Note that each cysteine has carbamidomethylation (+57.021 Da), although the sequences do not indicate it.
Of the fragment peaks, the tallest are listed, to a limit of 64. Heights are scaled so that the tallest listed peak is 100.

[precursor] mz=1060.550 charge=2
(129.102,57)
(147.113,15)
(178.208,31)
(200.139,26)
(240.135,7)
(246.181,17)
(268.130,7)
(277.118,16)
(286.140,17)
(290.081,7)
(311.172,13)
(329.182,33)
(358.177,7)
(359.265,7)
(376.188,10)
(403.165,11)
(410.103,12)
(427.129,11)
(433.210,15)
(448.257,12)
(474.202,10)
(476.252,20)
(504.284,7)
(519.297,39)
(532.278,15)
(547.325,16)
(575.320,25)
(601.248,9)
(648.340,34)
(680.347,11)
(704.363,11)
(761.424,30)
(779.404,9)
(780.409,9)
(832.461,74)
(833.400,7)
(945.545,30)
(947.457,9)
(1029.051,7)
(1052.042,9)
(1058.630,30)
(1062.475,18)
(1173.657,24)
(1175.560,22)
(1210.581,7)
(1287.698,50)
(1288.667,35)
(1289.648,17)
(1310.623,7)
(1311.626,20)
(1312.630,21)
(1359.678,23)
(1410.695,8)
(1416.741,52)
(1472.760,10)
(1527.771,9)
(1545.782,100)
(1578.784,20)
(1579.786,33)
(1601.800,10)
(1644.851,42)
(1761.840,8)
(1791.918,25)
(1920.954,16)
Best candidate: AKEFVEENDLIALECIVK (very strong, 99%)
Modified residues: only the fixed ones
Formula: C94H154N22O31S
Fragment annotation: y13+ = 1545.78, y7+ = 832.46, y1-H2O+ = 129.10, y12+ = 1416.74, y11+ = 1287.70, y14+ = 1644.85, y4+ = 519.30, y5+ = 648.34, b3+ = 329.18, y8+ = 945.55, y6+ = 761.42, y9+ = 1058.63, b2+ = 200.14, b5+ = 575.32, y15+ = 1791.92, y10+ = 1173.66, b12+ = 1359.68, b10+ = 1175.56, b4+ = 476.25, b9+ = 1062.48, y2+ = 246.18, a5+ = 547.33, int EF = 277.12, y16+ = 1920.95, y1+ = 147.11, b3-H2O+ = 311.17, a4+ = 448.26, b12++ = 680.35, b6+ = 704.36, int LEC = 403.17, int ALEC = 474.20, b14+ = 1601.80, b13+ = 1472.76, int EFV = 376.19, precursor-NH3++ = 1052.04, y13-H2O+ = 1527.77, b8+ = 947.46, b15+ = 1761.84, int EC = 290.08, b7+ = 833.40, int EFV-H2O = 358.18, int KEFV = 504.28, y3+ = 359.27

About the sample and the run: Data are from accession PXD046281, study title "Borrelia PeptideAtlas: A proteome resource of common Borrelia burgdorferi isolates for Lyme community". Species: Borreliella burgdorferi. The sample: run type: fraction series; strain: B31-5A4; extract: total proteome, high pH reversed-phase fractionation; fraction: fraction 1.